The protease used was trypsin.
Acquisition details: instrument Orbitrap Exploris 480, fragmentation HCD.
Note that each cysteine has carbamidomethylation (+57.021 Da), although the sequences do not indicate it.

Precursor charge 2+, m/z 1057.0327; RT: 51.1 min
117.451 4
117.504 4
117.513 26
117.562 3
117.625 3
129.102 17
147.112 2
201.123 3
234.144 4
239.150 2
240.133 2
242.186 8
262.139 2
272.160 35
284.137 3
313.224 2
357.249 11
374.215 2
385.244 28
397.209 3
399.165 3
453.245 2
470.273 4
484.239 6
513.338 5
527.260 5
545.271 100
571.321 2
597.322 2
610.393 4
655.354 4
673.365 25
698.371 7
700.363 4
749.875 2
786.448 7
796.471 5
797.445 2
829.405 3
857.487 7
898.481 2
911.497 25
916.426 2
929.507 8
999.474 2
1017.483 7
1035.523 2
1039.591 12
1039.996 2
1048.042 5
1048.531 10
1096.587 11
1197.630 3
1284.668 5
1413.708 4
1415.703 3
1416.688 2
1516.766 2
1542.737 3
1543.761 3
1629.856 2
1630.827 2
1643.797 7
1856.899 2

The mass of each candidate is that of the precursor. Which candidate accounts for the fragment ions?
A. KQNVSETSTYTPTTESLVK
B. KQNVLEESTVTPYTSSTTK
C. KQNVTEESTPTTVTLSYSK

Chosen: C (KQNVTEESTPTTVTLSYSK). How many b and y ions does each candidate match? 4 for A, 4 for B and 24 for C.

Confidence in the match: 99%
Peak annotations: y1-H2O 129.102 | y1 147.112 | y2 234.144 | b2-H2O 239.150 | b2-NH3 240.133 | y3 397.209 | b4-NH3 453.245 | b4 470.273 | y4 484.239 | b5 571.321 | y5 597.322 | y6 698.371 | b6 700.363 | b14-H2O^2 749.875 | y7 797.445 | b7 829.405 | y8 898.481 | b8 916.426 | b9-H2O 999.474 | b9 1017.483 | precursor-H2O^2 1048.042 | precursor-NH3^2 1048.531 | y10 1096.587 | y11 1197.630 | y12 1284.668 | y13 1413.708 | b13 1415.703 | b14 1516.766 | y14 1542.737 | b15 1629.856 | y15 1643.797 | y17 1856.899